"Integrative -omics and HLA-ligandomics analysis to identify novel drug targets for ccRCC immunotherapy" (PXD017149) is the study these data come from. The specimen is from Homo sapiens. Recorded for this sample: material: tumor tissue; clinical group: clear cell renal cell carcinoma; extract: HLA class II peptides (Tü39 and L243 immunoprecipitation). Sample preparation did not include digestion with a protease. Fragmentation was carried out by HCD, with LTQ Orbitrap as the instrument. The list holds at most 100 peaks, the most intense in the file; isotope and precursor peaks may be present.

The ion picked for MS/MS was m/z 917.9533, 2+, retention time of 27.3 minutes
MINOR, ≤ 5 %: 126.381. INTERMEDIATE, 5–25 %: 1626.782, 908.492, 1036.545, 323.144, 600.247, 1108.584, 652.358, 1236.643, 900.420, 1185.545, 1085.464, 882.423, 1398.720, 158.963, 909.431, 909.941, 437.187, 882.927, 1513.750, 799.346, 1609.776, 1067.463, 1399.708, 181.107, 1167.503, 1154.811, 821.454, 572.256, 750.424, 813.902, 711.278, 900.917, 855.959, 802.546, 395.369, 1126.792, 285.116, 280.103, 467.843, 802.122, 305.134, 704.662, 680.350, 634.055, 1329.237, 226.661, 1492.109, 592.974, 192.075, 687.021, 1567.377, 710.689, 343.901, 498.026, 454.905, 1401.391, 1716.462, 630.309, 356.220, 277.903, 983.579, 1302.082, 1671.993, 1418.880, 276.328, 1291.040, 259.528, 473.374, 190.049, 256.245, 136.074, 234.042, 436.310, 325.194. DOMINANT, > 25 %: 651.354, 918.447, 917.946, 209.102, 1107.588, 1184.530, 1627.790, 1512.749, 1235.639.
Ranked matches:
1) AHNNYQAQSAVPLRHE [99%]
Precursor error: +2.7 ppm; Bond coverage: 12 of 15; From protein: Alkaline phosphatase, tissue-nonspecific isozyme (ALPL, P05186); Location: 437-452; Observed mass: 1833.892 Da
Peak annotations: Imm-Y (136.074) | a2 (181.107) | b2 (209.102) | y2 (285.116) | b3-H2O (305.134) | b3 (323.144) | b4 (437.187) | a5 (572.256) | b5 (600.247) | y5 (651.354) | y5 13C (652.358) | b6-NH3 (711.278) | y6 (750.424) | b7 (799.346) | y14++ (813.902) | y7 (821.454) | y15++ (882.423) | y15++ 13C (882.927) | y8 (908.492) | p-NH3++ (909.431) | p-NH3++ 13C (909.941) | p++ (917.946) | p++ 13C (918.447) | y9 (1036.545) | b10-H2O (1067.463) | b10 (1085.464) | y10 (1107.588) | y10 13C (1108.584) | b11-NH3 (1167.503) | b11 (1184.530) | b11 13C (1185.545) | y11 (1235.639) | y11 13C (1236.643) | y12 (1398.720) | y12 13C (1399.708) | y13 (1512.749) | y13 13C (1513.750) | y14-NH3 (1609.776) | y14 (1626.782) | y14 13C (1627.790)